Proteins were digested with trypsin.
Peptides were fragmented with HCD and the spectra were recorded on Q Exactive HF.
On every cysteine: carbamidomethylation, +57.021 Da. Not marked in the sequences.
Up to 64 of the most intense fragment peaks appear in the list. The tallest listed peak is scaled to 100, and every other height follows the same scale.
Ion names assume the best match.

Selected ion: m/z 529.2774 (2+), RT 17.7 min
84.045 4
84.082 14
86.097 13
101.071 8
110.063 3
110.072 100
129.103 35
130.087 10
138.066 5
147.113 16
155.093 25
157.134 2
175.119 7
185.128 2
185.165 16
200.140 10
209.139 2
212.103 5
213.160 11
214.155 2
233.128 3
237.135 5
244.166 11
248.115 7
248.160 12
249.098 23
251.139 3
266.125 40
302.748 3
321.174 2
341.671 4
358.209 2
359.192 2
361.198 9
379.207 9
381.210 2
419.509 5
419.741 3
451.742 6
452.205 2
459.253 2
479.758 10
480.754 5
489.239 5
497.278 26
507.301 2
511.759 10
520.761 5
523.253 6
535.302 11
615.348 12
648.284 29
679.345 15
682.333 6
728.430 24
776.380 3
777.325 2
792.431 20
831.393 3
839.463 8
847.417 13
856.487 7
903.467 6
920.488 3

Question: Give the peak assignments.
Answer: 147.113 [y1]; 248.160 [y2]; 523.253 [y4]; 679.345 [y6]; 792.431 [y7]; 920.488 [y8]; 266.125 [b2]; 379.207 [b3]; 535.302 [b5]; 682.333 [b6]; 341.671 [b6 2+]; 129.103 [y1-H2O]; 130.087 [y1-NH3]; 358.209 [y3-H2O]; 359.192 [y3-NH3]; 615.348 [y6-CH4SO]; 728.430 [y7-CH4SO]; 856.487 [y8-CH4SO]; 903.467 [y8-NH3]; 451.742 [y8-H2O 2+]; 248.115 [b2-H2O]; 249.098 [b2-NH3]; 361.198 [b3-H2O]; 507.301 [a5]; 497.278 [parent-CH4SO 2+]; 520.761 [parent-NH3 2+]; 84.045 [immonium Q-NH3]; 84.082 [immonium K-NH3]; 86.097 [immonium L/I]; 101.071 [immonium Q]; 110.072 [immonium H]

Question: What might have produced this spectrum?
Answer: HQIGVM[+15.9949]QTK
Probability correct: 0.99
Alternative assignments: none

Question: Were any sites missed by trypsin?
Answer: Count: 0.

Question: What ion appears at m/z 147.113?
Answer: Ion y1 is the peak at m/z 147.113: the last residue (K), charge 1+.

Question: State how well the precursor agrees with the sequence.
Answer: The theoretical m/z is 529.2766, which gives an error of +1.5 ppm.